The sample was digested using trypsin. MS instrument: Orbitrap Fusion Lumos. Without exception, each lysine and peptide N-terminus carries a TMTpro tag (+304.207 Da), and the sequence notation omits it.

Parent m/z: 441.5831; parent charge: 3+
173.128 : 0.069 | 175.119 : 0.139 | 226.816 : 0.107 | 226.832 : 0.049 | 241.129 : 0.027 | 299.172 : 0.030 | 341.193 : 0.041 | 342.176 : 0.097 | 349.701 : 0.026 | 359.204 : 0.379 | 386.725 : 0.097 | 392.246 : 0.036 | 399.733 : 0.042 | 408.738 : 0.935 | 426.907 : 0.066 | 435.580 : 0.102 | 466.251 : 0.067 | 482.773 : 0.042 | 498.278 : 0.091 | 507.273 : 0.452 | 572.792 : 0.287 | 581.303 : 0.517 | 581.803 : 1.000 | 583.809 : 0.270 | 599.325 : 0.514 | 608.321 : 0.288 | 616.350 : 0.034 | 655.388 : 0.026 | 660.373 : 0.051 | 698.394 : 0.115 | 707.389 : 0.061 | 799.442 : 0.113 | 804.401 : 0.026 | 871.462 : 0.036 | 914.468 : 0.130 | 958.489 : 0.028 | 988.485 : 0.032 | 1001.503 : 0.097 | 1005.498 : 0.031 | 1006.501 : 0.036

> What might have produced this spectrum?
SDTVTRPSR (confidence 99%)

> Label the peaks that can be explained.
{"175.12": "y1", "359.20": "y3", "616.35": "y5", "408.74": "y7(2+)", "466.25": "y8(2+)", "392.25": "b1", "507.27": "b2", "608.32": "b3", "707.39": "b4", "482.77": "b6(2+)", "341.19": "y3-18", "342.18": "y3-17", "498.28": "y4-17", "599.33": "y5-17", "698.39": "y6-17", "349.70": "y6-17(2+)", "799.44": "y7-17", "399.73": "y7-18(2+)", "914.47": "y8-17", "435.58": "precursor-18(3+)"}

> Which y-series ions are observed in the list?
y1, y3, y5, y7 and y8.

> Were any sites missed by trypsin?
There are none.